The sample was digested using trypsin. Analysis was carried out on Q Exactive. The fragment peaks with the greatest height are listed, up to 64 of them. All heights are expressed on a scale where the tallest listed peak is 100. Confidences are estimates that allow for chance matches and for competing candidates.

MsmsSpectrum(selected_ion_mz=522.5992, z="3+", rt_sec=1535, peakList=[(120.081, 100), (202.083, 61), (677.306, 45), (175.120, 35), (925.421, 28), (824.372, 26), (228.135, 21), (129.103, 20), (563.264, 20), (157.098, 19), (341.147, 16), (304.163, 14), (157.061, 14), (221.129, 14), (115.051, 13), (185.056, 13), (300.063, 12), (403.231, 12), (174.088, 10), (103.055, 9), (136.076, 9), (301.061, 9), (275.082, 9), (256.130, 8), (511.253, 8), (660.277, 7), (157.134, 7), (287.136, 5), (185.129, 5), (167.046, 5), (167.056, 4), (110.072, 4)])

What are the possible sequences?
SNVGVALTFNC[+57.0215]VER
Est. probability: 0.99
Runners-up: n/a

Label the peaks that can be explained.
120.081 Imm-F, 202.083 b(2), 677.306 y(5), 175.120 y(1), 925.421 y(7), 824.372 y(6), 228.135 int(GVA), 129.103 int(VG-CO), 563.264 y(4), 157.098 int(VG), 341.147 b(4)-NH3, 304.163 y(2), 185.056 b(2)-NH3, 403.231 y(3), 174.088 a(2), 275.082 int(NC[+57.0215]), 511.253 b(6)-NH3, 660.277 y(5)-NH3, 157.134 int(AL-CO), 287.136 y(2)-NH3, 185.129 int(AL)

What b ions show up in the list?
b2.

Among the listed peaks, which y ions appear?
y1, y2, y3, y4, y5, y6 and y7.

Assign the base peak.
At m/z 120.081: Imm-F, corresponding to the immonium ion of phenylalanine.

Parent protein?
Cartilage intermediate layer protein 1 (CILP, O75339), residues 1109 to 1122.